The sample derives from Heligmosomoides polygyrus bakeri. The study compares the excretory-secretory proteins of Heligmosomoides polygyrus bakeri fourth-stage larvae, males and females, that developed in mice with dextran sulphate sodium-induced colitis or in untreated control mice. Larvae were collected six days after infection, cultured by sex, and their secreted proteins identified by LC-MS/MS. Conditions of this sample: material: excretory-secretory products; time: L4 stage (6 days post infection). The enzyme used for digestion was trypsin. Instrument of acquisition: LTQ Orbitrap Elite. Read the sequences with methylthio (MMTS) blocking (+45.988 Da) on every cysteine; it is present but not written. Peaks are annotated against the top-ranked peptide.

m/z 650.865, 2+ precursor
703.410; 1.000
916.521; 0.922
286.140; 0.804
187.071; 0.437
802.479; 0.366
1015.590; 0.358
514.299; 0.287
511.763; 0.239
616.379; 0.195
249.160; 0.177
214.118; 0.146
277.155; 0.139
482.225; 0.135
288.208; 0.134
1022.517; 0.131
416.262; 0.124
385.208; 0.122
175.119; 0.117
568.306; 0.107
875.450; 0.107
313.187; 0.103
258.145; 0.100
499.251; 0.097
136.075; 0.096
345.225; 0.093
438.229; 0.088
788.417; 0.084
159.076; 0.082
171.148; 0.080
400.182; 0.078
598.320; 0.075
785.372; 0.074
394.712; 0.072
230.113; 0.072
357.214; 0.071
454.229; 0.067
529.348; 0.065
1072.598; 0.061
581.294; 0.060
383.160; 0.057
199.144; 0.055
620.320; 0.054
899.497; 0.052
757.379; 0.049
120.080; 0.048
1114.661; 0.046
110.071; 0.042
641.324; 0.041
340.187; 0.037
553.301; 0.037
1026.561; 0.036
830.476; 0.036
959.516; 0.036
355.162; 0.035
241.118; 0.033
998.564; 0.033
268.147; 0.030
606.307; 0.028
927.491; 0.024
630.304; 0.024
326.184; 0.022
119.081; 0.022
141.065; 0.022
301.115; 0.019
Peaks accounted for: 175.119 [y1] | 345.225 [y3] | 416.262 [y4] | 529.348 [y5] | 616.379 [y6] | 703.410 [y7] | 802.479 [y8] | 916.521 [y9] | 1015.590 [y10] | 1114.661 [y11] | 187.071 [b2] | 286.140 [b3] | 385.208 [b4] | 499.251 [b5] | 598.320 [b6] | 899.497 [y9-NH3] | 998.564 [y10-NH3] | 482.225 [b5-NH3] | 581.294 [b6-NH3] | 159.076 [a2] | 258.145 [a3] | 357.214 [a4] | 171.148 [internal VV-CO] | 199.144 [internal VV] | 214.118 [internal VN] | 313.187 [internal VVN]
Best candidate: GEVVNVSSIAGLR
Assignment confidence: secure
Modifications: none
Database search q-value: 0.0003
Protein match: Zgc:101858 (HPBE_LOCUS15558, A0A3P8BDV2)
Location: 45-57
Order not fixed by the main ion series: G1-E2, G11-L12